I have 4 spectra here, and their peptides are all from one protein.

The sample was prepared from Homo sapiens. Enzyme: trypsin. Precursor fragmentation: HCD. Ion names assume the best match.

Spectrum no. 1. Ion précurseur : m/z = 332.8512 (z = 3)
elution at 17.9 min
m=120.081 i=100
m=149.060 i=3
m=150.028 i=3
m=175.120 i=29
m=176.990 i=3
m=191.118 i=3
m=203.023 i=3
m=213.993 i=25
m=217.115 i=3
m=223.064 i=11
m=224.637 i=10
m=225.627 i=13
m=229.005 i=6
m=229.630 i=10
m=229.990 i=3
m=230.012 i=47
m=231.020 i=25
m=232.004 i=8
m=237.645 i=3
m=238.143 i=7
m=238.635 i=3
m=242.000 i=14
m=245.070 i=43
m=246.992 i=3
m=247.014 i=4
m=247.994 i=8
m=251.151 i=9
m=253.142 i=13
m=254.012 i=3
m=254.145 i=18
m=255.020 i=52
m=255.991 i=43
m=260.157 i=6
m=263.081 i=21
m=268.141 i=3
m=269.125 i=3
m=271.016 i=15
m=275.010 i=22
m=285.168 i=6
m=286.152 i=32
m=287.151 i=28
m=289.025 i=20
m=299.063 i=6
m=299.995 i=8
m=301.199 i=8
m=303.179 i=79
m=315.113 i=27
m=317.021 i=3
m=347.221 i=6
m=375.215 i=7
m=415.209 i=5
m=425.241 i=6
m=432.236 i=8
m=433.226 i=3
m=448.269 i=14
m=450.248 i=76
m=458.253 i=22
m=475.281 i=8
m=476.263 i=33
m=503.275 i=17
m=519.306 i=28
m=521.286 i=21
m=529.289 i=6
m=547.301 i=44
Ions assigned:
y1 +R: 175.120
y2 +Q: 303.179
y3 +F: 450.248
y3²⁺: 225.627
y4 +A: 521.286
y7²⁺ +RAT: 425.241
b3 +FRA: 375.215
b4 +T: 476.263
b4²⁺: 238.635
b5 +A: 547.301
y2-H2O: 285.168
y2-NH3: 286.152
y3-H2O: 432.236
y3-NH3: 433.226
y3-NH3²⁺: 217.115
y4-H2O: 503.275
b2-NH3: 287.151
b4-H2O: 458.253
b4-H2O²⁺: 229.630
b5-H2O: 529.289
a3: 347.221
a4: 448.269
a5: 519.306
imm(F): 120.081
Hits: {"FRATAFQR": "confident, 99%"}

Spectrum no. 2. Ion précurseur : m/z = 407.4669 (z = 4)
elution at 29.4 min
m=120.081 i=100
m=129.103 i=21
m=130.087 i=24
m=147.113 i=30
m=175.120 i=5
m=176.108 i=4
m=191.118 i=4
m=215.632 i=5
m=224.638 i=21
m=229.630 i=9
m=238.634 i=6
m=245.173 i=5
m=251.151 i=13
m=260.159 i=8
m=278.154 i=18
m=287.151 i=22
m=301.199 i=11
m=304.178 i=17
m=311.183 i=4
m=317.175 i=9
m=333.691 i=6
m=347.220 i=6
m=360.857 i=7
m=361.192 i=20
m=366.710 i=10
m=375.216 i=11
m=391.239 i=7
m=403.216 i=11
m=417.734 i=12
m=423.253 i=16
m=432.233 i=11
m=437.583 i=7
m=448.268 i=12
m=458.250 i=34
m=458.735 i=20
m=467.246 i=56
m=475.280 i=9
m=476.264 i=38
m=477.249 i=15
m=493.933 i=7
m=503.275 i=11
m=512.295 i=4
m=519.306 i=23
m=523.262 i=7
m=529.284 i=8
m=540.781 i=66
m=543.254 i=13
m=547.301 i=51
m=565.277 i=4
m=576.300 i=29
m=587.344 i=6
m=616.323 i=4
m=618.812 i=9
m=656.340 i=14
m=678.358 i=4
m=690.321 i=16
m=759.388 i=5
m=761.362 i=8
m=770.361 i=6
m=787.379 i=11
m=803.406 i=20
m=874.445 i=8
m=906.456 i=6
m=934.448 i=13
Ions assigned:
y1 +K: 147.113
y2 +M: 278.154
y3 +L: 391.239
y6²⁺ +REE: 403.216
y7²⁺ +Q: 467.246
y8²⁺ +F: 540.781
y8³⁺: 360.857
y9²⁺ +A: 576.300
y12³⁺ +RAT: 493.933
b2 +FR: 304.178
b3 +A: 375.216
b4 +T: 476.264
b4²⁺: 238.634
b5 +A: 547.301
b10²⁺: 618.812
y1-H2O: 129.103
y1-NH3: 130.087
y7-NH3²⁺: 458.735
b2-NH3: 287.151
b4-H2O: 458.250
b4-H2O²⁺: 229.630
a3: 347.220
a4: 448.268
a5: 519.306
int(AFQR): 503.275
int(QREE): 543.254
imm(F): 120.081
Hits: {"FRATAFQREELMK": "confident, 99%"}

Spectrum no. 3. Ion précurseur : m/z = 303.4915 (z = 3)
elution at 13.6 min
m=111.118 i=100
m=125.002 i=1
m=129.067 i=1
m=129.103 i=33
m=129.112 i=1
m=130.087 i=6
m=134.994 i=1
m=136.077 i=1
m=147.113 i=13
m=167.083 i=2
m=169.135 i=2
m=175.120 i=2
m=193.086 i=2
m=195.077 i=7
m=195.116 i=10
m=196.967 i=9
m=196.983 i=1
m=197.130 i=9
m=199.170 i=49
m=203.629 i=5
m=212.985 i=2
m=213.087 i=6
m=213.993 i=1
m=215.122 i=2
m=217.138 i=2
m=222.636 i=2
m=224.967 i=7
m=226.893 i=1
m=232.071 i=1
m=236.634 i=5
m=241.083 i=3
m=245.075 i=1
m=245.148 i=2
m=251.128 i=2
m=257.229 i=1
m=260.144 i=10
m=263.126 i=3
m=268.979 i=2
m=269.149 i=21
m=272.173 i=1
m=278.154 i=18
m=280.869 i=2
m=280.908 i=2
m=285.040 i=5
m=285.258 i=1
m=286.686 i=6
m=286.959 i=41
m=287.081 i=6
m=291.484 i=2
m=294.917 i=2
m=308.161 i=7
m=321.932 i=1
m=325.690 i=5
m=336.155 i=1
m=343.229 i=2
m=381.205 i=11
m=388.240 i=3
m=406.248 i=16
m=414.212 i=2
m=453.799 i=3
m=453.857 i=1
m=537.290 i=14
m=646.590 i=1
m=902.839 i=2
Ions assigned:
y1 +K: 147.113
y2 +M: 278.154
y3 +K: 406.248
y3²⁺: 203.629
y4 +M: 537.290
y4²⁺: 269.149
y5²⁺ +L: 325.690
y1-H2O: 129.103
y1-NH3: 130.087
y2-H2O: 260.144
y3-H2O: 388.240
y3-NH3²⁺: 195.116
y6-H2O²⁺: 381.205
b2-H2O: 241.083
Hits: {"EELMKMK": "confident, 99%"}

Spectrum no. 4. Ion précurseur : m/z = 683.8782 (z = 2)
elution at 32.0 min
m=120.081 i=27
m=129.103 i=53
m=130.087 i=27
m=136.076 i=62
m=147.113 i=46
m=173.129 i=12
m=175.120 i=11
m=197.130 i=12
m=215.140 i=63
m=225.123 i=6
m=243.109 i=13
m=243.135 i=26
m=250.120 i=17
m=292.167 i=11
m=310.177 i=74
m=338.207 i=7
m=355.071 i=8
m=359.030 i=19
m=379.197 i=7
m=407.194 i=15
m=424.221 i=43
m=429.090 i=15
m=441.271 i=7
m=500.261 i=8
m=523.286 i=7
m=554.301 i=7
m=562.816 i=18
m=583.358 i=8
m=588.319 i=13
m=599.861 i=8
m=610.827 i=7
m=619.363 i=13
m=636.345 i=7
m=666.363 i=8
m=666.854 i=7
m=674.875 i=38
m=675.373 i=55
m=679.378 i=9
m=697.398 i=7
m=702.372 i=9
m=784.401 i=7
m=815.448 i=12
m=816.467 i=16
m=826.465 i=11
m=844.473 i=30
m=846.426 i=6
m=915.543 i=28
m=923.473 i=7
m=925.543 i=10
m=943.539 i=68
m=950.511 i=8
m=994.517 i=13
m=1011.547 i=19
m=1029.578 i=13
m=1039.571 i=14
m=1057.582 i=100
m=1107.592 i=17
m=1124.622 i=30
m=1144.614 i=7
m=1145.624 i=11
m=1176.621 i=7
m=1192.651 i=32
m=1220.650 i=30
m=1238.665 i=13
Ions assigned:
y1 +K: 147.113
y2 +Y: 310.177
y3 +N: 424.221
y4 +V: 523.286
y6 +NF: 784.401
y8 +AR: 1011.547
y9 +L: 1124.622
y9²⁺: 562.816
y10²⁺ +I: 619.363
b2 +EI: 243.135
b5 +LAR: 583.358
b6 +N: 697.398
b7 +F: 844.473
b8 +V: 943.539
b9 +N: 1057.582
b10 +Y: 1220.650
b10²⁺: 610.827
y1-H2O: 129.103
y1-NH3: 130.087
y2-H2O: 292.167
y3-NH3: 407.194
y7-NH3: 923.473
y8-NH3: 994.517
y9-NH3: 1107.592
y9-NH3²⁺: 554.301
b2-H2O: 225.123
b3-H2O: 338.207
b7-H2O: 826.465
b9-H2O: 1039.571
a2: 215.140
a8: 915.543
a10: 1192.651
p-H2O²⁺: 674.875
imm(F): 120.081
imm(Y): 136.076
p-H2O²⁺ 13C: 675.373
Hits: {"EILARNFVNYK": "confident, 99%"}

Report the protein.
E3 ubiquitin-protein ligase rififylin (RFFL, Q8WZ73).

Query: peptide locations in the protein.
FRATAFQR (91-98), FRATAFQREELMK (91-103), EELMKMK (99-105), EILARNFVNYK (260-270).

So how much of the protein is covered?
Out of 363 residues, 26; that is 7%.